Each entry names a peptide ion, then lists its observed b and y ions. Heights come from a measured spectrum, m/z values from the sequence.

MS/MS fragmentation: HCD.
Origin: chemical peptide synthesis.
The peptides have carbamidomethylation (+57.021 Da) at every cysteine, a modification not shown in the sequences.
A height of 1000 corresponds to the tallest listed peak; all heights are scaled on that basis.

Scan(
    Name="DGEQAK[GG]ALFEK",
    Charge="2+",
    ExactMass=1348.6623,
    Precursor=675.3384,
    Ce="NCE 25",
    peaks=[
    (147.113, 270, "y1"),
    (173.056, 110, "b2"),
    (276.155, 300, "y2"),
    (302.098, 330, "b3"),
    (423.224, 650, "y3"),
    (430.157, 270, "b4"),
    (460.764, 30, "y7(2+)"),
    (501.194, 280, "b5"),
    (524.793, 310, "y8(2+)"),
    (536.308, 350, "y4"),
    (589.314, 200, "y9(2+)"),
    (607.345, 770, "y5"),
    (617.825, 440, "y10(2+)"),
    (743.332, 290, "b6"),
    (814.369, 160, "b7"),
    (849.483, 740, "y6"),
    (920.520, 1000, "y7"),
    (927.453, 320, "b8"),
    (1048.579, 360, "y8"),
    (1074.521, 200, "b9"),
    (1177.621, 20, "y9"),
    (1203.564, 140, "b10")
]
)

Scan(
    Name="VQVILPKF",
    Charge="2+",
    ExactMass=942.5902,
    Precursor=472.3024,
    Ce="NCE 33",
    peaks=[
    (166.086, 70, "y1"),
    (228.134, 580, "b2"),
    (294.181, 140, "y2"),
    (327.203, 140, "b3"),
    (391.234, 1000, "y3"),
    (440.287, 30, "b4"),
    (504.318, 200, "y4"),
    (617.402, 100, "y5"),
    (716.471, 190, "y6"),
    (844.529, 20, "y7")
]
)

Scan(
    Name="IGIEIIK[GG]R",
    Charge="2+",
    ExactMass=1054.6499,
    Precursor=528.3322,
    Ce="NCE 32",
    peaks=[
    (171.113, 180, "b2"),
    (175.119, 120, "y1"),
    (284.197, 90, "b3"),
    (322.216, 20, "y4(2+)"),
    (386.737, 20, "y5(2+)"),
    (413.239, 200, "b4"),
    (417.257, 160, "y2"),
    (443.279, 80, "y6(2+)"),
    (471.790, 30, "y7(2+)"),
    (526.324, 50, "b5"),
    (530.341, 460, "y3"),
    (643.425, 630, "y4"),
    (772.468, 1000, "y5"),
    (885.552, 170, "y6"),
    (942.573, 760, "y7")
]
)

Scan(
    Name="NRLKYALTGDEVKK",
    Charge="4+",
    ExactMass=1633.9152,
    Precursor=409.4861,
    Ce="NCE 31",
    peaks=[
    (147.113, 960, "y1"),
    (187.642, 350, "y3(2+)"),
    (271.151, 480, "b2"),
    (275.208, 640, "y2"),
    (309.676, 130, "y5(2+)"),
    (338.200, 600, "b5(2+)"),
    (373.719, 690, "b6(2+)"),
    (374.276, 420, "y3"),
    (378.208, 70, "b10(3+)"),
    (384.235, 340, "b3"),
    (388.711, 530, "y7(2+)"),
    (430.261, 360, "b7(2+)"),
    (445.253, 360, "y8(2+)"),
    (480.785, 180, "b8(2+)"),
    (503.319, 230, "y4"),
    (509.296, 170, "b9(2+)"),
    (512.330, 1000, "b4"),
    (562.303, 70, "y10(2+)"),
    (566.809, 680, "b10(2+)"),
    (618.346, 250, "y5"),
    (631.330, 150, "b11(2+)"),
    (675.367, 900, "y6"),
    (746.431, 170, "b6"),
    (776.415, 970, "y7"),
    (859.515, 100, "b7"),
    (889.499, 110, "y8")
]
)

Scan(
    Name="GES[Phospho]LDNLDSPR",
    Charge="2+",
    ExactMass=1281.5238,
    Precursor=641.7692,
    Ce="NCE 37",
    peaks=[
    (175.119, 230, "y1"),
    (187.071, 170, "b2"),
    (272.172, 330, "y2"),
    (354.070, 90, "b3"),
    (359.204, 960, "y3"),
    (474.231, 590, "y4"),
    (587.315, 360, "y5"),
    (701.358, 780, "y6"),
    (816.385, 1000, "y7"),
    (929.469, 200, "y8")
]
)

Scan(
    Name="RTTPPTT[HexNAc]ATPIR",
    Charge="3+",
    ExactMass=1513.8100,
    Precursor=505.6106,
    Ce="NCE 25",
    peaks=[
    (175.119, 180, "y1"),
    (228.632, 150, "b4(2+)"),
    (327.682, 130, "b6(2+)"),
    (359.204, 320, "b3"),
    (385.256, 730, "y3"),
    (486.303, 560, "y4"),
    (557.341, 740, "y5"),
    (654.357, 1000, "b6")
]
)

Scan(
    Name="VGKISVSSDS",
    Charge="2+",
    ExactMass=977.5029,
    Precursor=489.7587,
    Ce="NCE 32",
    peaks=[
    (106.050, 988, "y1"),
    (157.097, 140, "b2"),
    (221.077, 1000, "y2"),
    (285.192, 267, "b3"),
    (308.109, 186, "y3"),
    (395.141, 116, "y4"),
    (398.276, 442, "b4"),
    (485.308, 546, "b5"),
    (584.377, 500, "b6"),
    (758.441, 186, "b8"),
    (873.468, 186, "b9"),
    (879.442, 698, "y9")
]
)

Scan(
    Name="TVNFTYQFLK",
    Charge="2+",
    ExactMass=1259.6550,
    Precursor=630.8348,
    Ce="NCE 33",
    peaks=[
    (147.113, 240, "y1"),
    (201.123, 680, "b2"),
    (260.197, 130, "y2"),
    (315.166, 260, "b3"),
    (407.265, 390, "y3"),
    (462.235, 30, "b4"),
    (535.324, 210, "y4"),
    (563.282, 10, "b5"),
    (698.387, 440, "y5"),
    (799.435, 630, "y6"),
    (946.503, 390, "y7"),
    (1060.546, 1000, "y8"),
    (1159.615, 20, "y9")
]
)

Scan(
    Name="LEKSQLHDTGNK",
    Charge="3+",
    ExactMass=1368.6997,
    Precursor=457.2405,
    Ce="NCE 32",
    peaks=[
    (147.113, 810, "y1"),
    (243.134, 350, "b2"),
    (261.156, 120, "y2"),
    (318.177, 130, "y3"),
    (336.159, 180, "y6(2+)"),
    (419.225, 1000, "y4"),
    (476.248, 100, "b8(2+)"),
    (500.246, 410, "y9(2+)"),
    (534.252, 670, "y5"),
    (555.283, 160, "b10(2+)"),
    (564.294, 820, "y10(2+)"),
    (586.320, 90, "b5"),
    (628.815, 480, "y11(2+)"),
    (671.311, 420, "y6"),
    (699.404, 110, "b6"),
    (784.395, 160, "y7"),
    (999.485, 210, "y9")
]
)